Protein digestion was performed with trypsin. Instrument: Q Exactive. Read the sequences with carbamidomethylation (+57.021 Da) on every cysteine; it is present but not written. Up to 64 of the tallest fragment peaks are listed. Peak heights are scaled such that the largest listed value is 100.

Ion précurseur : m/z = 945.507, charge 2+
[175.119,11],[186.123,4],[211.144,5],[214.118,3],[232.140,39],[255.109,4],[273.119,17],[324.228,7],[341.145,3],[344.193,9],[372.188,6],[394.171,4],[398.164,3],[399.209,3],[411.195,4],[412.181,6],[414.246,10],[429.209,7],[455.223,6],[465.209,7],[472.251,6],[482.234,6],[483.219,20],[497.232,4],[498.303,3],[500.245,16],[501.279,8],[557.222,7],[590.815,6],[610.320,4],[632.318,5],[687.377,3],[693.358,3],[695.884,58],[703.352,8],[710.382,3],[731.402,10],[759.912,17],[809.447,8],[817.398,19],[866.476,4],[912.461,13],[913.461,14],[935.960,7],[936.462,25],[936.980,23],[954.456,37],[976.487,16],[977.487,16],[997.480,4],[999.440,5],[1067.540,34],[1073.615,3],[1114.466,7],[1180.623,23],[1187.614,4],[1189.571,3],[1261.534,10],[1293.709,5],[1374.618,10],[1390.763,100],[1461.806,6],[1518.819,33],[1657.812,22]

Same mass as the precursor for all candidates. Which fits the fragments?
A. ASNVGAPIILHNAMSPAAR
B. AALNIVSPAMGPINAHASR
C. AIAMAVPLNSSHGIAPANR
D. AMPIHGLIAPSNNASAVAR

(A)
b and y ions matched in the spectrum: 25 for A, 1 for B, 1 for C and 2 for D.

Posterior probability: 99%
Ion assignments:
mz,ion
175.119,y1
414.246,y4
501.279,y5
632.318,y6
703.352,y7
817.398,y8
954.456,y9
1067.540,y10
1180.623,y11
590.815,y11++
1293.709,y12
1390.763,y13
695.884,y13++
1461.806,y14
731.402,y14++
1518.819,y15
759.912,y15++
809.447,y16++
866.476,y17++
273.119,b3
372.188,b4
429.209,b5
500.245,b6
710.382,b8
1073.615,b11
687.377,y13-NH3++
255.109,b3-H2O
411.195,b5-H2O
412.181,b5-NH3
482.234,b6-H2O
483.219,b6-NH3
693.358,b8-NH3
344.193,a4
472.251,a6
186.123,NV-CO internal
211.144,PI internal
214.118,NV internal
324.228,PII internal